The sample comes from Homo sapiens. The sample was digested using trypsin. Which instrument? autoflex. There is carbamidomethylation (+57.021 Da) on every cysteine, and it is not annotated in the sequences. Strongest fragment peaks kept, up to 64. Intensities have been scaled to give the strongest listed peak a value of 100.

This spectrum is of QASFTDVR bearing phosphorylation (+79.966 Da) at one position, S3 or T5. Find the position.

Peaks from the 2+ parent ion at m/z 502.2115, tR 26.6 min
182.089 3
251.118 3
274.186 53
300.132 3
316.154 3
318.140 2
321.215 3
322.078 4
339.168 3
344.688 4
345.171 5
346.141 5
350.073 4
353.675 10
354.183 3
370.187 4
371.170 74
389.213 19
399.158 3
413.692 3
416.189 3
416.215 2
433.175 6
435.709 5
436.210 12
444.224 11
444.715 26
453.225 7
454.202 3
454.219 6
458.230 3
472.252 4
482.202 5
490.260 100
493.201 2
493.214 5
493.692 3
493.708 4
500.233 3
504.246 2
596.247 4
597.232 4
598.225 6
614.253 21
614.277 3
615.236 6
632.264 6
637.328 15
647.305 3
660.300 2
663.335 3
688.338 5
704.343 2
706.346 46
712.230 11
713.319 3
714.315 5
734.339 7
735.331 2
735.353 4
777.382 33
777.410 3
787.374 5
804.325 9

y4 at 490.260 and y5 at 637.328: consistent with S3, not with T5. S3 is the site: QAS[+79.9663]FTDVR.

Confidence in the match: 99%
Assignments: 182.09 b2-H2O; 274.19 y2; 350.07 b3-NH3; 353.68 y6-H3PO4++; 389.21 y3; 416.19 b4-H3PO4; 453.23 precursor-H3PO4++; 472.25 y4-H2O; 490.26 y4; 493.21 precursor-H2O++; 632.26 b6-H3PO4; 637.33 y5; 706.35 y6-H3PO4; 712.23 b6-H2O; 777.38 y7-H3PO4; 804.33 y6